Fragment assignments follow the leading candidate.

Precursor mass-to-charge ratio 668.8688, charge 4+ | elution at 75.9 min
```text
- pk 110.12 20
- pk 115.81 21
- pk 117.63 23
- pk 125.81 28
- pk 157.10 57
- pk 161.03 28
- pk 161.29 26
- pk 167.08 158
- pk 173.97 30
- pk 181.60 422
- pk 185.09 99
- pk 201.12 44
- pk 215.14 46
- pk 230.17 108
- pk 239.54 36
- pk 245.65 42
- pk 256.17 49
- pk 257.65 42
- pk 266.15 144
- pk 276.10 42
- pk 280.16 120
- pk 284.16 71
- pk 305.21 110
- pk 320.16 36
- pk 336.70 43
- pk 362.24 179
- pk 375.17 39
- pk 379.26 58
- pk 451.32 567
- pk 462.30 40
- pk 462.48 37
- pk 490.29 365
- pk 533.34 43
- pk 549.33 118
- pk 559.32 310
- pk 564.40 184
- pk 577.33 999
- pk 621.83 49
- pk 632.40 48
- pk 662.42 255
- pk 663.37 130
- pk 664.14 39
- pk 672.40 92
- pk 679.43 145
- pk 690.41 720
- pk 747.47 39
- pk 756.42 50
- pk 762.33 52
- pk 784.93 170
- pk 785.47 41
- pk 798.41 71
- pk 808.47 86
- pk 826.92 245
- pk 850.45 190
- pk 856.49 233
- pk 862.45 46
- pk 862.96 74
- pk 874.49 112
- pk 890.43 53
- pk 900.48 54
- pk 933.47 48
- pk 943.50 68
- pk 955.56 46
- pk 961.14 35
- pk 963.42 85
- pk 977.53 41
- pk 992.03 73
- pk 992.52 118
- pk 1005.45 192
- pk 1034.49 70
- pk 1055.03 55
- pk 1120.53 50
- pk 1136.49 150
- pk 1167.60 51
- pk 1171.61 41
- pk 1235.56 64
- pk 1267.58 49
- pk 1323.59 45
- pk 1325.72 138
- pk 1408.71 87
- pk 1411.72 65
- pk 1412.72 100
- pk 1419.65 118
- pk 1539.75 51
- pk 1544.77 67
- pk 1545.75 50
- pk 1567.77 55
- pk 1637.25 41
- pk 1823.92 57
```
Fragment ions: 451.32: y1, 564.40: y2, 679.43: y3, 808.47: y4, 1325.72: y9, 663.37: y9++, 756.42: y11++, 784.93: y12++, 850.45: y13++, 943.50: y15++, 992.03: y16++, 362.24: b1, 490.29: b2, 577.33: b3, 690.41: b4, 874.49: b6, 559.32: b3-H2O, 672.40: b4-H2O, 856.49: b6-H2O, 955.56: b7-H2O, 462.30: a2, 549.33: a3, 662.42: a4, 157.10: int. GV, 167.08: int. PS-H2O, 185.09: int. PS, 201.12: int. SL, 266.15: int. PSV-H2O, 276.10: int. MGS, 284.16: int. PSV, 375.17: int. SVMG, 305.21: whole tag, 992.52: y16++ isotope
Likeliest peptide: [+304.2071]-GQSLPSVMGSVPEGVLEDIK[+304.2071] plus a sodium ion in place of a proton (+21.982 Da), site not determined
Confidence: 90%
Taxon: Mus musculus; Precursor neutral mass: 2671.446 Da

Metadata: The biological source of the sample is Mus musculus. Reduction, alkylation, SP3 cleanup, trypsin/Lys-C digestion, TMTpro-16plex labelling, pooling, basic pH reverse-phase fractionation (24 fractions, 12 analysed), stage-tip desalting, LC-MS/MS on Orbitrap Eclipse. The sample: multiplex: pooled TMTpro-16plex channels of mixed experimental conditions. For digestion, trypsin was used. Run on Orbitrap Eclipse, fragmented with HCD.